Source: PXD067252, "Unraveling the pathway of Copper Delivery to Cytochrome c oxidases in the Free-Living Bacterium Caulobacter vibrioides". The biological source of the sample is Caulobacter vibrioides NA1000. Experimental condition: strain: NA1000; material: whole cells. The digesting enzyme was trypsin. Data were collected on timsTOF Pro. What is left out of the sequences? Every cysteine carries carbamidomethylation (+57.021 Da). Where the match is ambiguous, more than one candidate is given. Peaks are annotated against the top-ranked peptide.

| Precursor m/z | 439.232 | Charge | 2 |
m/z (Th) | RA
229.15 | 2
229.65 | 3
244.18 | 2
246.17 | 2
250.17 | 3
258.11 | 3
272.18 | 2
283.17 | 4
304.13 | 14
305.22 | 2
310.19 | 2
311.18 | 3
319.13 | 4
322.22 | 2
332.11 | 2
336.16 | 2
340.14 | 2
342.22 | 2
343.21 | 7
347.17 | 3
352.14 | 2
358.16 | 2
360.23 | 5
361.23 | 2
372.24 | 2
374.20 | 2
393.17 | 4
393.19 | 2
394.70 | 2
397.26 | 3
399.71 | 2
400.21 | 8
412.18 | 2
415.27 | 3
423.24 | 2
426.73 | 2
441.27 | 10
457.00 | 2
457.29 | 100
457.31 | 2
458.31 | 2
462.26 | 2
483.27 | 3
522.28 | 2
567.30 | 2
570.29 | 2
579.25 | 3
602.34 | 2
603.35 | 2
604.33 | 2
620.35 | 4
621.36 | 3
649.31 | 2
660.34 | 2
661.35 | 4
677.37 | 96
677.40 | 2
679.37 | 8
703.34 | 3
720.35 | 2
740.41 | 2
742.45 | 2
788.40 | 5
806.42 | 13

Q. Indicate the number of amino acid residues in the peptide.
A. It has 8 residues.

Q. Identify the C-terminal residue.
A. Arginine, written R.

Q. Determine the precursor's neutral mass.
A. Neutral mass: 876.449 Da; formula: (m/z − 1.00728) × 2.

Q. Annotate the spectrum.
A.
360.23 → y3 +GKR
457.29 → y4 +P
229.15 → y4^2
620.35 → y5 +Y
677.37 → y6 +G
806.42 → y7 +E
258.11 → b3 +AEG
703.34 → b7
342.22 → y3-H2O
343.21 → y3-NH3
660.34 → y6-NH3
788.40 → y7-H2O
394.70 → y7-H2O^2

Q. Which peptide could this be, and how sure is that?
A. AEGYPGKR (secure, 99%)